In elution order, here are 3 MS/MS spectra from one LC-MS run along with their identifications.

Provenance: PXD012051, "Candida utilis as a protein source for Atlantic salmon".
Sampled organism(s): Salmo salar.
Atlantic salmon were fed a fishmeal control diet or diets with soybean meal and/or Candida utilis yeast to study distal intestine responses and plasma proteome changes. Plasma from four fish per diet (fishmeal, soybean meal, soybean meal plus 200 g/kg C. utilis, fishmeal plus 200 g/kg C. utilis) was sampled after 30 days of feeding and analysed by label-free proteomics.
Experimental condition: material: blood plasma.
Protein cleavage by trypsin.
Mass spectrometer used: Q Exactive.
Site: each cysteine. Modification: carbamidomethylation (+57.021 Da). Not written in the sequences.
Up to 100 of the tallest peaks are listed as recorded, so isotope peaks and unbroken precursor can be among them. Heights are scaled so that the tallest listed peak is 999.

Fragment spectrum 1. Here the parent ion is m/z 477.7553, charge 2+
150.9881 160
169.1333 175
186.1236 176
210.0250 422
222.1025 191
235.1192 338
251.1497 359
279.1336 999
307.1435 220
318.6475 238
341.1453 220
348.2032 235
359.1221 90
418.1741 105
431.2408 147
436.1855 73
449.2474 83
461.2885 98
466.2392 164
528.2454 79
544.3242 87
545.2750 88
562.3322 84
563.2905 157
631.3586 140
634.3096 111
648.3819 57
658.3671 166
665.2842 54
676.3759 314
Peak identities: 279.1336 [y2+] | 348.2032 [b3+] | 449.2474 [int. PHLT] | 461.2885 [b4+] | 466.2392 [int. HLTN] | 544.3242 [b5-H2O+] | 562.3322 [b5+] | 563.2905 [int. PHLTN] | 648.3819 [a6+] | 658.3671 [b6-H2O+] | 676.3759 [b6+]
Match: LPHLTNPY, 95%
Calculated mass: 953.4971 Da

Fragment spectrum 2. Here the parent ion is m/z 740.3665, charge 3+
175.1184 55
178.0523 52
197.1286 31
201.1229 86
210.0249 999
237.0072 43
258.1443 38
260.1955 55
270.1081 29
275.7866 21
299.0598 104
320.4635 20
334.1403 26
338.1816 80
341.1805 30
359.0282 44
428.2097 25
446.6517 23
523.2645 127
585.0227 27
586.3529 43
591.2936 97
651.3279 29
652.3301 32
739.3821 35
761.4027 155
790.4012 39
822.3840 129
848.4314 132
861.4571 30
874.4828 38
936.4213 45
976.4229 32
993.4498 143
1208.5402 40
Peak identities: 175.1184 [y1+] | 270.1081 [int. GPD] | 338.1816 [y2+] | 523.2645 [y4+] | 651.3279 [y5+] | 652.3301 [y5+ iso1] | 822.3840 [y7+] | 936.4213 [y8+] | 976.4229 [y9-NH3+] | 993.4498 [y9+] | 1208.5402 [y11+]
Match: IGPDGSVLTVANTGNGNQGQYR at M+1, 90%
Calculated mass: 2217.0774 Da

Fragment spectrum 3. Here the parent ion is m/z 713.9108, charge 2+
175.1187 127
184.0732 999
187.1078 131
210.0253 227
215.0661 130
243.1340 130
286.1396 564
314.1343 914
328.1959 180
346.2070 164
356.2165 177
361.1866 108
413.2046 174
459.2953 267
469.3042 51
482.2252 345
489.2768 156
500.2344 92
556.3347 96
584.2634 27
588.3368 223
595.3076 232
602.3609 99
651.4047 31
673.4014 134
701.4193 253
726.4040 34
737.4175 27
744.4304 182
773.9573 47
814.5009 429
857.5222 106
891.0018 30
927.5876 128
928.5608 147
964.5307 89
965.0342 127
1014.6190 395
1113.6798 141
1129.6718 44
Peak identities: 187.1078 [int. VS] | 215.0661 [b2+] | 243.1340 [int. LE] | 286.1396 [a3+] | 314.1343 [b3+] | 328.1959 [y3-H2O+] | 346.2070 [y3+] | 356.2165 [int. LLE] | 413.2046 [b4+] | 459.2953 [y4+] | 469.3042 [int. ILLE] | 482.2252 [b5-H2O+] | 500.2344 [b5+] | 588.3368 [y5+] | 595.3076 [b6-H2O+] | 701.4193 [y6+] | 726.4040 [b7+] | 814.5009 [y7+] | 927.5876 [y8+] | 1014.6190 [y9+] | 1113.6798 [y10+]
Match: [+42.0106]-GDVVSILLELQAK, 85%
Calculated mass: 1425.8079 Da